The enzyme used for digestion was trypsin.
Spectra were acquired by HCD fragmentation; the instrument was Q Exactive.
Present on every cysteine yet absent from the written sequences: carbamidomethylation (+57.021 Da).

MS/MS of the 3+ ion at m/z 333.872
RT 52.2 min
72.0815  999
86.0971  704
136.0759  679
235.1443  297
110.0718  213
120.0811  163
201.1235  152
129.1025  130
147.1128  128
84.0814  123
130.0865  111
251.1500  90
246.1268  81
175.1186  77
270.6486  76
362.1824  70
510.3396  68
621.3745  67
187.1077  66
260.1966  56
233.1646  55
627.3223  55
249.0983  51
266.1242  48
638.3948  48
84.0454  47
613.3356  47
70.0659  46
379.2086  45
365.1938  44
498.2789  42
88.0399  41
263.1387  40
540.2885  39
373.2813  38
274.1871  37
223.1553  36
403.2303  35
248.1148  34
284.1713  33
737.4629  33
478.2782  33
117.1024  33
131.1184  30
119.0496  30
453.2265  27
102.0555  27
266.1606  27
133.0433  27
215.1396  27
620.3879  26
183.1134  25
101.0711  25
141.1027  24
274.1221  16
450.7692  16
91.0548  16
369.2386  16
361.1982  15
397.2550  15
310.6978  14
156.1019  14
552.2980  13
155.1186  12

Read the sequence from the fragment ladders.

Converting the precursor at m/z 333.872 (3+) to neutral mass gives 998.594 Da.

Series: y; read from: C-terminus; start: water plus a proton (19.018):
y1 147.1128: +128.0950 = K
y2 260.1966: +113.0838 = L/I
y3 373.2813: +113.0847 = L/I
y4 510.3396: +137.0583 = H
y5 638.3948: +128.0552 = Q
y6 737.4629: +99.0681 = V
What remains between the final y ion and the whole peptide (MH+)? 262.14 = a gap, perhaps V + Y

b ions read from the N-terminal end; the starting point is a proton (1.007):
b2 263.1387: +262.1314 = a gap, perhaps V + Y
b? 627.3223: +364.1836 = an unread stretch
Delta (MH+ - H2O - last b): 354.27 = an unread stretch

From these steps alone: [262.1314 Da]VQHLLK. L = Leu or Ile.

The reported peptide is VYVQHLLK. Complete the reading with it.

Gap 262.1314 -> VY (262.132)
Peptide mass: 998.591 Da (calculated).

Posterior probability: 0.99
Fragment ions:
147.11: y1+
260.20: y2+
373.28: y3+
510.34: y4+
638.39: y5+
737.46: y6+
369.24: y6++
450.77: y7++
263.14: b2+
627.32: b5+
129.10: y1-H2O+
130.09: y1-NH3+
621.37: y5-NH3+
235.14: a2+
223.16: internal HL-CO
251.15: internal HL
266.12: internal QH
365.19: internal VQH
379.21: internal QHL
478.28: internal VQHL
72.08: imm(V)
84.05: imm(Q-NH3)
84.08: imm(K-NH3)
86.10: imm(L/I)
101.07: imm(Q)
110.07: imm(H)
136.08: imm(Y)